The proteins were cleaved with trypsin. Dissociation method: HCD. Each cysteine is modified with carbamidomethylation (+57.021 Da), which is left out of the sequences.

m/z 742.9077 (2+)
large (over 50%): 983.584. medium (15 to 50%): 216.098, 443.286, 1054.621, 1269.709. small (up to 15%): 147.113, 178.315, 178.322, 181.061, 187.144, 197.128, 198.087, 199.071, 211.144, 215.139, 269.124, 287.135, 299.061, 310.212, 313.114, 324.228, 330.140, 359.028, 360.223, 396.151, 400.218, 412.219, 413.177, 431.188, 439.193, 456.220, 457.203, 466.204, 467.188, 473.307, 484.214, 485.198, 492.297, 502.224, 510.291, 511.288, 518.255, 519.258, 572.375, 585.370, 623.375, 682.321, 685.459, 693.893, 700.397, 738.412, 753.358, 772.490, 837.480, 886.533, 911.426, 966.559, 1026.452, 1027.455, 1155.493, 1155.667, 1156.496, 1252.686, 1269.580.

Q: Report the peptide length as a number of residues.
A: The peptide is 14 residues long.

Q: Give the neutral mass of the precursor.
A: 1483.801 Da, from (m/z − 1.00728) × 2.

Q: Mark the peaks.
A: 147.113 = y1, 360.223 = y3, 473.307 = y4, 572.375 = y5, 685.459 = y6, 772.490 = y7, 886.533 = y8, 983.584 = y9, 492.297 = y9²⁺, 1054.621 = y10, 1155.667 = y11, 1269.709 = y12, 216.098 = b2, 330.140 = b3, 431.188 = b4, 502.224 = b5, 966.559 = y9-NH3, 1252.686 = y12-NH3, 198.087 = b2-H2O, 199.071 = b2-NH3, 313.114 = b3-NH3, 413.177 = b4-H2O, 484.214 = b5-H2O, 485.198 = b5-NH3, 269.124 = internal-NTA-H2O, 287.135 = internal-NTA, 412.219 = internal-PNSL, 511.288 = internal-PNSLV

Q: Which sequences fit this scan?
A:
1. SQNTAPNSLVINVK | high

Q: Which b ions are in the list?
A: b2, b3, b4 and b5.